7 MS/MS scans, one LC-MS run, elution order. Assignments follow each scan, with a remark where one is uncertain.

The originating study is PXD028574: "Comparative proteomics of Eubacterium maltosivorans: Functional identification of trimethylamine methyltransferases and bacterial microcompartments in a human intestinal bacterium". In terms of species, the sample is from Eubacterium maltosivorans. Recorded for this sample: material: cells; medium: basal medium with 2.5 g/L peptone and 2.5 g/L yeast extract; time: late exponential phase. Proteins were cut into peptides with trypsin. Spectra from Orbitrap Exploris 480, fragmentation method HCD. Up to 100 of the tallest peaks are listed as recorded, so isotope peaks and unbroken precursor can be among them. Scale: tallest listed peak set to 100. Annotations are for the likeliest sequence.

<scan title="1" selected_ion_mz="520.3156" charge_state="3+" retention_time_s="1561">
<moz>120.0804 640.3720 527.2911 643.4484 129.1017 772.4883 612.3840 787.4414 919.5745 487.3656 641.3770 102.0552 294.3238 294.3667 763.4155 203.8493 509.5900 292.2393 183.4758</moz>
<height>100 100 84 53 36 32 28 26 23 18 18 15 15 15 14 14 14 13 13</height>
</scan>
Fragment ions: a1 (102.06); imm(F) (120.08); y1-H2O (129.10); y4 (487.37); b4 (527.29); a5 (612.38); b5 (640.37); b5 isotope (641.38); y6 (643.45); y7 (772.49); b6 (787.44)
Peptide candidates: {"ERIQIFEGVVLKK": "90%"}
Elemental formula: C72H123N19O19
Cleavages seen: 5 of 12
Measured neutral mass: 1557.925 Da

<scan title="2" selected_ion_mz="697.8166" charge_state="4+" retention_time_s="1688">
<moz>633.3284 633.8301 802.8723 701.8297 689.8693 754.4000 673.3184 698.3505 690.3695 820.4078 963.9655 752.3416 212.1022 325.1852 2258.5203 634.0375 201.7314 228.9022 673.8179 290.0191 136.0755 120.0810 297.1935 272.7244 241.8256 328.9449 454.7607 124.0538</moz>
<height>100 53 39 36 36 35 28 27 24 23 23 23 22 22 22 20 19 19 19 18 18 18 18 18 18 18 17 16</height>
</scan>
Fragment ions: imm(F) (120.08); b3 (212.10); a4 (297.19); b4 (325.19); y12++ (633.33); y12++ isotope (633.83); y13++ (689.87); y13++ isotope (690.37)
Peptide candidates: {"GGPIFDM(ox)EDGDMEIGMGIHGEPGVRR": "30%", "GGPIFDMEDGDM(ox)EIGMGIHGEPGVRR": "30%", "something else": "40%"}
Measured neutral mass: 2787.237 Da

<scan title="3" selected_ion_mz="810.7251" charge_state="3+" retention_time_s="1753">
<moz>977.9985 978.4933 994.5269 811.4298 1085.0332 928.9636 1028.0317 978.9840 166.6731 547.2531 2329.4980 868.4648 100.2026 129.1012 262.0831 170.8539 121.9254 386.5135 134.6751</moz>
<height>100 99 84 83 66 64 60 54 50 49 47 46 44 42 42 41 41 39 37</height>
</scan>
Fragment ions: b2 (262.08); y17++ (978.00); y17++ isotope (978.49); y8 (994.53); y19++ (1085.03)
Peptide candidates: {"NM(ox)DVDGYEAIQLAYGDVKEKR": "60%", "something else": "40%"}
Measured neutral mass: 2429.153 Da

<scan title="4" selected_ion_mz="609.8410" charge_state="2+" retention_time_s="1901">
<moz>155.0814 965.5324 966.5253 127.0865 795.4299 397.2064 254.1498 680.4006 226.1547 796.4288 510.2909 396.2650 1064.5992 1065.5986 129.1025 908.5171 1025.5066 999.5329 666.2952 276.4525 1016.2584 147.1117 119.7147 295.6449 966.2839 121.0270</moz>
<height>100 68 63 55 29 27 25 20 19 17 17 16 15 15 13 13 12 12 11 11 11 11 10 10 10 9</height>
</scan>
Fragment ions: a2 (127.09); y1-H2O (129.10); y1 (147.11); b2 (155.08); a3 (226.15); b3 (254.15); y3 (397.21); y4 (510.29); y6 (680.40); y7 (795.43); y7 isotope (796.43); y8 (908.52); y9 (965.53); y10 (1064.60); y10 isotope (1065.60)
Peptide candidates: {"GPVGLDGLLSYK": "99%"}
Elemental formula: C56H91N13O17
Cleavages seen: 8 of 11
Measured neutral mass: 1217.667 Da

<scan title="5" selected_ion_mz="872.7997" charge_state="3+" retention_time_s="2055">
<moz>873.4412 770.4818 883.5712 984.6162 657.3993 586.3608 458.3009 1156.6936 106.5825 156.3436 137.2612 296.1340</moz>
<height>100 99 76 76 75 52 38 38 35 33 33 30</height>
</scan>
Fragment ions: y4 (458.30); y5 (586.36); y6 (657.40); y7 (770.48); y8 (883.57); y9 (984.62); y11 (1156.69)
Peptide candidates: {"EVATKTNDVAGDGTTTATLLAQAIVR": "90%"}
Elemental formula: C110H190N32O41
Cleavages seen: 7 of 25
Measured neutral mass: 2615.377 Da

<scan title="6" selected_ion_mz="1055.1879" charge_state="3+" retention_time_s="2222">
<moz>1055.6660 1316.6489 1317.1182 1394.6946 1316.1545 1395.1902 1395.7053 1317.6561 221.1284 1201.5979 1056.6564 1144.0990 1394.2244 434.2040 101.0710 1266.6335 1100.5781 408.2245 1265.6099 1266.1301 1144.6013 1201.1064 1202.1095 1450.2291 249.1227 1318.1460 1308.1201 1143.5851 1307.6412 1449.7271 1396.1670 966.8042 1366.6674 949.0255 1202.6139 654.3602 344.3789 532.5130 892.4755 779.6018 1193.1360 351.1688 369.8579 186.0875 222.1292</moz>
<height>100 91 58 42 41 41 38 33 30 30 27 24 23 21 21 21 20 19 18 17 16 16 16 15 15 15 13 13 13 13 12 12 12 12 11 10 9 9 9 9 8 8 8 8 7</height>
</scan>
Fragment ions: imm(Q) (101.07); a2 (221.13); a2 isotope (222.13); b2 (249.12); y3 (408.22); b4 (434.20); y5 (654.36); y20++ (1143.59); y21++ (1201.11); y21++ isotope (1201.60); y21++ 2nd isotope (1202.11); y21++ 3rd isotope (1202.61); y23-NH3++ (1307.64); y23++ (1316.15); y23++ isotope (1316.65); y26-NH3++ (1449.73); y26-NH3++ isotope (1450.23)
Peptide candidates: {"TFQGVTEDSSSEIYLRPETAQGIFVNFK": "90%"}
Elemental formula: C142H215N35O47
Cleavages seen: 7 of 27
Measured neutral mass: 3162.542 Da

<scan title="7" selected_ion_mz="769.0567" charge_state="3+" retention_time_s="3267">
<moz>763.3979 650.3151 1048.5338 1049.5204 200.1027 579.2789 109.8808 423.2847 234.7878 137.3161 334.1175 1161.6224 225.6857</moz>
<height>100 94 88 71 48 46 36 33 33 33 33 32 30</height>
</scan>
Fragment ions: b2 (200.10); y5 (579.28); y6 (650.32); y7 (763.40); y10 (1048.53); y11 (1161.62)
Peptide candidates: {"AQVASISAADTEIGDLIAEAMTK": "90%"}
Elemental formula: C97H165N25O37S
Cleavages seen: 6 of 22
Measured neutral mass: 2304.148 Da